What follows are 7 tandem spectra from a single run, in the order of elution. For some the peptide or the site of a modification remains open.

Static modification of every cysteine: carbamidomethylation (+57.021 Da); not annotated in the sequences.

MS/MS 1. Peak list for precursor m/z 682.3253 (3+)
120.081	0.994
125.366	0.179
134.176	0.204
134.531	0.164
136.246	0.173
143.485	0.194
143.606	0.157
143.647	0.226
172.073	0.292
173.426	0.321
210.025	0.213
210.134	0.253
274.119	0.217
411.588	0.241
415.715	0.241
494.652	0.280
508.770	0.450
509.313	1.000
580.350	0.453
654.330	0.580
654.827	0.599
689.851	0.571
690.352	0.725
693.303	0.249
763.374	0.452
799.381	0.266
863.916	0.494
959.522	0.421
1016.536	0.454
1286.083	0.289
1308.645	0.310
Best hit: GNFGGSFAGSFGGAGGHAPGVAR[Label:13C(6)15N(4)] (good)
Calculated mass: 2043.9539 Da | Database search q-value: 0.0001 | Observed mass: 2043.954 Da
Assignments:
ion	m/z
y(5)	509.31
y(6)	580.35
y(11)	959.52
y(12)	1016.54
y(12) 2+	508.77
y(15) 2+	654.33
y(16) 2+	689.85
y(17) 2+	763.37
y(20) 2+	863.92
b(2)	172.07
F immonium	120.08
y(15) 2+ isotope	654.83
y(16) 2+ isotope	690.35

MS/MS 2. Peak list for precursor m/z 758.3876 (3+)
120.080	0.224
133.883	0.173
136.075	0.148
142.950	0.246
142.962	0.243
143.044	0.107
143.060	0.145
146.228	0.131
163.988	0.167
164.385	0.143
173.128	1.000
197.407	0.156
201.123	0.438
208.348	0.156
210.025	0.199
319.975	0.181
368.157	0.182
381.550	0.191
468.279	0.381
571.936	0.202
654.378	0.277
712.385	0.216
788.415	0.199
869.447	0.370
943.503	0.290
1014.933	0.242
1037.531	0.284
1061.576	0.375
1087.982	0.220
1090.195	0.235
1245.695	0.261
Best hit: TVTSFYNQSAIDAAAEK[Label:13C(6)15N(2)]PSVR[Label:13C(6)15N(4)] (good)
Calculated mass: 2272.1454 Da | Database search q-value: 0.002 | Observed mass: 2272.141 Da
Assignments:
ion	m/z
y(4)	468.28
y(10)	1061.58
y(12)	1245.70
y(16) 2+	869.45
b(2)	201.12
a(2)	173.13
F immonium	120.08
Y immonium	136.08

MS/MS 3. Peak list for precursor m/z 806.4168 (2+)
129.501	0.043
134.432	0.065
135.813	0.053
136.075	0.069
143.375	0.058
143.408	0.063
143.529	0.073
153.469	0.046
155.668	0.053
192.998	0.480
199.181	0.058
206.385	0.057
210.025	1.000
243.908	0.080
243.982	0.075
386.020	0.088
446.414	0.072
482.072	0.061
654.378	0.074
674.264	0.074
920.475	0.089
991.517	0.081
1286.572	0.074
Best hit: LIVDHNIADYMTAK[Label:13C(6)15N(2)] (tentative)
Observed mass: 1610.819 Da
Assignments:
ion	m/z
y(8)	920.48
y(11)	1286.57
b(9)	991.52
a(2)	199.18
Y immonium	136.08

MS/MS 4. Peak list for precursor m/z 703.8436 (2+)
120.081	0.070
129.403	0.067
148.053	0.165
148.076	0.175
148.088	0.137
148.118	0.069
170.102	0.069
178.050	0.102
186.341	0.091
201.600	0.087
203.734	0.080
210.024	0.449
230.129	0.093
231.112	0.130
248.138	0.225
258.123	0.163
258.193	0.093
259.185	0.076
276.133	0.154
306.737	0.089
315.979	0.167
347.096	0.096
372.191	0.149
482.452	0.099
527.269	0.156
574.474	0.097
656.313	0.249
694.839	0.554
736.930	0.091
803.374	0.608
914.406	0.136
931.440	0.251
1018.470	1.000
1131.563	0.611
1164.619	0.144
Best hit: QFLSQFEMQSR[Label:13C(6)] (firm)
Calculated mass: 1405.6756 Da | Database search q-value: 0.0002 | Observed mass: 1405.673 Da
Assignments:
ion	m/z
y(4)	527.27
y(5)	656.31
y(6)	803.37
y(7)	931.44
y(8)	1018.47
y(9)	1131.56
b(2)	276.13
y(7)-NH3	914.41
b(2)-H2O	258.12
b(3)-NH3	372.19
a(2)	248.14
precursor-H2O 2+	694.84
F immonium	120.08

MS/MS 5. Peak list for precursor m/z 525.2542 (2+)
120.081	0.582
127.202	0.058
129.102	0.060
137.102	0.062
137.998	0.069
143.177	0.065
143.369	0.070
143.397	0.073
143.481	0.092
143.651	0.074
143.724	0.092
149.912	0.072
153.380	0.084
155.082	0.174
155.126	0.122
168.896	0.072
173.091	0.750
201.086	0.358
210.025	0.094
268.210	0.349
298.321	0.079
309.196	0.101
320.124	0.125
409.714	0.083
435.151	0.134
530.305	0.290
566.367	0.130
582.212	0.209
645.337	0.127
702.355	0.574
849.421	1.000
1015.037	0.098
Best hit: AEFGDFDIK[Label:13C(6)15N(2)] (firm)
Calculated mass: 1048.4957 Da | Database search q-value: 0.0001 | Observed mass: 1048.494 Da
Assignments:
ion	m/z
y(1)	155.13
y(2)	268.21
y(4)	530.31
y(5)	645.34
y(6)	702.36
y(7)	849.42
b(2)	201.09
a(2)	173.09
internal FGD	320.12
internal GDFD	435.15
F immonium	120.08

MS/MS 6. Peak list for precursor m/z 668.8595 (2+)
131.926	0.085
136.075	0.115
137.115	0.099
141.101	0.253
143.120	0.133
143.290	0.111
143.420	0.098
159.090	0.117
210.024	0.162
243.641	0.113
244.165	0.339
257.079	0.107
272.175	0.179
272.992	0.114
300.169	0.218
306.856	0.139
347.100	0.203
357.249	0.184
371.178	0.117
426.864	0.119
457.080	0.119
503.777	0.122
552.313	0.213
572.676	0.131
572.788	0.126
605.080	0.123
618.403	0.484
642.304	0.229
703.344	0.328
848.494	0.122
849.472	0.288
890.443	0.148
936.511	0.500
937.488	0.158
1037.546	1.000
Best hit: LWTSCAPLNIR[Label:13C(6)] (good)
Calculated mass: 1335.7065 Da | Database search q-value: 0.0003 | Observed mass: 1335.704 Da
Assignments:
ion	m/z
y(5)	618.40
y(7)	849.47
y(8)	936.51
y(9)	1037.55
b(2)	300.17
a(2)	272.18
W immonium	159.09

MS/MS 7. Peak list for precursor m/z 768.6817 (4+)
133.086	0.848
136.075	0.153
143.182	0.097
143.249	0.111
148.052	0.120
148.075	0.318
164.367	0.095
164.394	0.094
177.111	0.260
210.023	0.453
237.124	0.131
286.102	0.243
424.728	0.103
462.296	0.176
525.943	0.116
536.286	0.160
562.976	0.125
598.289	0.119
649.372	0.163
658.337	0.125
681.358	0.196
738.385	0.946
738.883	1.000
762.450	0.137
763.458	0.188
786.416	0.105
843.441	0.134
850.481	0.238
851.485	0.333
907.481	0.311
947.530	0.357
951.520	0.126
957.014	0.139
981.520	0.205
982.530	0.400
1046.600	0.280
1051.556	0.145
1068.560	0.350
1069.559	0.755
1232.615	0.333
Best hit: HAFEIIHLLTGENPLQVLVNAIINSGPR[Label:13C(6)] (good)
Calculated mass: 3070.7023 Da | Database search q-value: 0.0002 | Observed mass: 3070.698 Da
Assignments:
ion	m/z
y(5)	536.29
y(6)	649.37
y(7)	762.45
y(9)	947.53
y(10)	1046.60
b(5)	598.29
b(7) 2+	424.73
b(12) 2+	681.36
b(13) 2+	738.39
b(15) 2+	843.44
b(16) 2+	907.48
b(17) 2+	957.01
b(13) 2+ isotope	738.88

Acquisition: Species: Homo sapiens. Cleaved with trypsin. For these measurements the instrument was Orbitrap Fusion and fragmentation was done by HCD.